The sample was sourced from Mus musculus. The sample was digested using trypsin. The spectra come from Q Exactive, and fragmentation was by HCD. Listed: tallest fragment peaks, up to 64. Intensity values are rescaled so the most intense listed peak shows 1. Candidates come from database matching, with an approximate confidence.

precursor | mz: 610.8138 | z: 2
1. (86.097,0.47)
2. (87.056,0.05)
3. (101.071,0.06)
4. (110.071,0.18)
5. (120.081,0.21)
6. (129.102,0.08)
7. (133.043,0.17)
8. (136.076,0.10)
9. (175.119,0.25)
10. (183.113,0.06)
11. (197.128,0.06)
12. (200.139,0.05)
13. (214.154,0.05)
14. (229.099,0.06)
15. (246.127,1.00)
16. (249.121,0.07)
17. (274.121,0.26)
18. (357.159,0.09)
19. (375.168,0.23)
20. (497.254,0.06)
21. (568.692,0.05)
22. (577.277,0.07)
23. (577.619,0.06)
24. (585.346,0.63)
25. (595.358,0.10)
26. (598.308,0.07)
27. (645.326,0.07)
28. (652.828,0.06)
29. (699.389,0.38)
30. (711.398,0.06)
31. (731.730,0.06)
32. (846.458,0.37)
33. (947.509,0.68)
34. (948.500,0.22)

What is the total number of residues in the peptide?
It has 9 residues.

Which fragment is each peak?
y1 (175.119), y4 (585.346), y5 (699.389), y6 (846.458), y7 (947.509), b2 (274.121), b3 (375.168), b3-H2O (357.159), a1 (133.043), a2 (246.127), internal-TF (249.121), Imm-L/I (86.097), Imm-N (87.056), Imm-F (120.081)

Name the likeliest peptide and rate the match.
1. C[+57.0215]LTFNPAK[+114.0429]R - high